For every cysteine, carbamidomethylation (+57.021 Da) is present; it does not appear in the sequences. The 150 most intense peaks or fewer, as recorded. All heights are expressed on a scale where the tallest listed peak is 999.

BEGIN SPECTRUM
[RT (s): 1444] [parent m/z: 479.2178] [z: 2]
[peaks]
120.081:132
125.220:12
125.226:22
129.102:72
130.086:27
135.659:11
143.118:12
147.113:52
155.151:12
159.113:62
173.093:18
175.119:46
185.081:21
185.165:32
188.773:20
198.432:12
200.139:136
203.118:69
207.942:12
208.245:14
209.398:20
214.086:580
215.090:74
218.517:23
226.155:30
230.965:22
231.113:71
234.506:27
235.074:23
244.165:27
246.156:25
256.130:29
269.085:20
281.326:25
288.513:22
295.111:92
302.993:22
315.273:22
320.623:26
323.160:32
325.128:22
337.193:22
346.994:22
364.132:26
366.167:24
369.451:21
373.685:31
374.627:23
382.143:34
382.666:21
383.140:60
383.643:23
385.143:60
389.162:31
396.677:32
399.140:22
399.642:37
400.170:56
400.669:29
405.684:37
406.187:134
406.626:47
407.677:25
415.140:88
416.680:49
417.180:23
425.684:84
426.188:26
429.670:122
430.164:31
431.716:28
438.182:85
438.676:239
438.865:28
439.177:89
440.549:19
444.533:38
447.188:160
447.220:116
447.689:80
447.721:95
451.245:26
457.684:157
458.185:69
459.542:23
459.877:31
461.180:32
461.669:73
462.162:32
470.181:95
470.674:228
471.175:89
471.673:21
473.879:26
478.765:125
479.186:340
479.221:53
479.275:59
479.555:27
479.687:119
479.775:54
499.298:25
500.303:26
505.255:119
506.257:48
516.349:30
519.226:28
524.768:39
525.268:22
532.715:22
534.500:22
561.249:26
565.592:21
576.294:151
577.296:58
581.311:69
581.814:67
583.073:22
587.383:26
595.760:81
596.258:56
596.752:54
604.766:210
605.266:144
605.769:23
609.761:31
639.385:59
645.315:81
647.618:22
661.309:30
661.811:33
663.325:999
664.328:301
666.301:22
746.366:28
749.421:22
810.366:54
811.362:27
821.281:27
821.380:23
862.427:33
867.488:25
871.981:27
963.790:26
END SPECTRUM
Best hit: FM[Oxidation]SAVCAR (confidence 0.99)
Modified residues: oxidation on M2 | Elemental formula: C39H64N12O12S2 | Precursor mass error: +0.2 ppm | Explained intensity: 31% | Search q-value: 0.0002 | Protein match: 3-phosphoshikimate 1-carboxyvinyltransferase (aroA, Q3ZZI5) | Location: 96-103 | Precursor neutral mass: 956.421 Da
Annotated peaks: 120.081 imm(F); 175.119 y1; 231.113 b2-CH4SO; 246.156 y2; 295.111 b2; 323.160 y6-H2O^2; 364.132 b3-H2O; 373.685 y7-CH4SO^2; 382.143 b3; 389.162 y3-NH3; 396.677 y7-H2O^2; 405.684 y7^2; 406.187 y3; 447.220 precursor-CH4SO^2; 447.721 precursor-CH4SO^2 iso1; 479.221 precursor^2; 505.255 y4; 506.257 y4 iso1; 576.294 y5; 577.296 y5 iso1; 645.315 y6-H2O; 663.325 y6; 664.328 y6 iso1; 746.366 y7-CH4SO; 810.366 y7

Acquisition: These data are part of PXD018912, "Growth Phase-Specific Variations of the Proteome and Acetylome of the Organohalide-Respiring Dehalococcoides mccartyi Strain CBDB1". The specimen is from Dehalococcoides mccartyi CBDB1. Experimental condition: strain: CBDB1; material: cells; medium: carbonate-buffered synthetic medium with acetate, hydrogen and 1,2,3-trichlorobenzene. Peptides were produced with trypsin as the protease.